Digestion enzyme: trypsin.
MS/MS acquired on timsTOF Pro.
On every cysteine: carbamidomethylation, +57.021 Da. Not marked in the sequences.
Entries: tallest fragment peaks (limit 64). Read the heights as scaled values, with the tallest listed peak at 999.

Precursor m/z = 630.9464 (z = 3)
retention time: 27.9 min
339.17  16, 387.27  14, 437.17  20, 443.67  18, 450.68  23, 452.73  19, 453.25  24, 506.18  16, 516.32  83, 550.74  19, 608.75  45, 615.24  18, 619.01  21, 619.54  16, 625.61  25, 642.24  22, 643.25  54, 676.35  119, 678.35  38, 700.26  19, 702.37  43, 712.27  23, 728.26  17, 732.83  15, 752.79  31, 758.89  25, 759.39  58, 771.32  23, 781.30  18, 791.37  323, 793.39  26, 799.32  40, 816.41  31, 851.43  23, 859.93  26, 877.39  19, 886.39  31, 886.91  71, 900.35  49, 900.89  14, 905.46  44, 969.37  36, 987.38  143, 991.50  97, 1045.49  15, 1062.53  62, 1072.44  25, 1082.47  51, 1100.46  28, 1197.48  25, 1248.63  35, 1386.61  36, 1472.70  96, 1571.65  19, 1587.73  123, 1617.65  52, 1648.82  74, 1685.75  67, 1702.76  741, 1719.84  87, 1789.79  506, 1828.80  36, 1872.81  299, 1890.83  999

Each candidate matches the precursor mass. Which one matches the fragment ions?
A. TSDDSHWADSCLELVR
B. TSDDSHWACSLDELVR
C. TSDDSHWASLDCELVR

C. How many b and y ions does each candidate match? 14 for A, 14 for B and 20 for C.

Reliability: 0.99
Assigned peaks: 387.27 is y(3); 450.68 is b(8) 2+; 452.73 is y(7) 2+; 506.18 is b(5); 516.32 is y(4); 550.74 is b(10) 2+; 676.35 is y(5); 752.79 is b(13) 2+; 791.37 is y(6); 886.39 is y(15)-H2O 2+; 900.35 is b(8); 969.37 is b(9)-H2O; 987.38 is b(9); 991.50 is y(8); 1045.49 is y(9)-NH3; 1062.53 is y(9); 1082.47 is b(10)-H2O; 1100.46 is b(10); 1197.48 is b(11)-H2O; 1248.63 is y(10); 1472.70 is y(12); 1587.73 is y(13); 1617.65 is b(14); 1685.75 is y(14)-NH3; 1702.76 is y(14); 1789.79 is y(15); 1890.83 is p